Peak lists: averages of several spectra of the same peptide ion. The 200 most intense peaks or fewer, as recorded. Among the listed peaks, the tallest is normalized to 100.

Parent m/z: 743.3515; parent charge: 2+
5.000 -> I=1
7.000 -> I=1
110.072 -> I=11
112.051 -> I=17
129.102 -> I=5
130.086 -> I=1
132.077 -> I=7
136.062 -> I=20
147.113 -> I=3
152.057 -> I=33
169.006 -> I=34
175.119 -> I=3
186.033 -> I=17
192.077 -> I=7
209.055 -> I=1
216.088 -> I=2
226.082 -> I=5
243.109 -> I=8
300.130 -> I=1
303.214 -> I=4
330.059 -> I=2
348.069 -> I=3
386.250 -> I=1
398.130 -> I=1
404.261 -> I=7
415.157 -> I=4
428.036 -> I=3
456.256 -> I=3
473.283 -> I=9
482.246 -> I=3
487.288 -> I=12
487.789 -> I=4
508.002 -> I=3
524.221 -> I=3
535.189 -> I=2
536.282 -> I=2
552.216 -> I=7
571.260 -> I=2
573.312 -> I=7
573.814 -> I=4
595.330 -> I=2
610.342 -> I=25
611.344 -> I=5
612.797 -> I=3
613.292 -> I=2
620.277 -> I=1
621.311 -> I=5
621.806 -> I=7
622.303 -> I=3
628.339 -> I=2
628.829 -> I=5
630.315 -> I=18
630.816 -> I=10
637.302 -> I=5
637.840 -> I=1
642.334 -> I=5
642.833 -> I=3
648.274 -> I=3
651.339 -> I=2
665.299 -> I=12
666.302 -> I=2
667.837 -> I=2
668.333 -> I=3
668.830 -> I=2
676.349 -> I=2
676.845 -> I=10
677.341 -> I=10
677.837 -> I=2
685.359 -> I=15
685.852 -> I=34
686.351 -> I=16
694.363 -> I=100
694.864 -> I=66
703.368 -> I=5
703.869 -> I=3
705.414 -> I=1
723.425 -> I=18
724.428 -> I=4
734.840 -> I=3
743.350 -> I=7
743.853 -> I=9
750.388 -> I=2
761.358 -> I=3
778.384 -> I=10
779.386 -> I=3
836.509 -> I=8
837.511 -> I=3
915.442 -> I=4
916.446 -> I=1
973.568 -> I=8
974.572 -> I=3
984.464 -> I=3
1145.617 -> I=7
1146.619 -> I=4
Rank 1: NQGDHLLHS[Phospho]TRK, probability 80%; else NQGDHLLHST[Phospho]RK, probability 15%
From protein: Chaperone protein DnaK (dnaK, P0A6Y8) | Location: 537-548 | Taxon: Escherichia coli
Marked peaks, assuming the first: 110.072 is H immonium | 129.102 is y1-18 | 130.086 is y1-17 | 147.113 is y1 | 226.082 is b2-17 | 243.109 is b2 | 300.130 is b3 | 303.214 is y2 | 386.250 is y3-18 | 398.130 is b4-17 | 404.261 is y3 | 415.157 is b4 | 473.283 is y4-98 | 487.288 is y8-98(2+) | 487.789 is y8-98(2+) 13C | 524.221 is a5 | 535.189 is b5-17 | 536.282 is y8(2+) | 552.216 is b5 | 571.260 is y4 | 573.312 is y10-98(2+) | 573.814 is y10-98(2+) 13C | 610.342 is y5-98 | 611.344 is y5-98 13C | 621.311 is b11-98(2+) | 621.806 is b11-98(2+) 13C | 622.303 is b11-98(2+) 13C2 | 637.302 is a6 | 648.274 is b6-17 | 665.299 is b6 | 666.302 is b6 13C | 694.363 is precursor-98(2+) | 694.864 is precursor-98(2+) 13C | 723.425 is y6-98 | 724.428 is y6-98 13C | 734.840 is precursor-17(2+) | 743.350 is precursor(2+) | 743.853 is precursor(2+) 13C | 750.388 is a7 | 761.358 is b7-17 | 778.384 is b7 | 779.386 is b7 13C | 836.509 is y7-98 | 837.511 is y7-98 13C | 915.442 is b8 | 916.446 is b8 13C | 973.568 is y8-98 | 974.572 is y8-98 13C | 984.464 is b9-98 | 1145.617 is y10-98 | 1146.619 is y10-98 13C

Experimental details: The sample analysed here came from Escherichia coli. Fragmentation was done with HCD.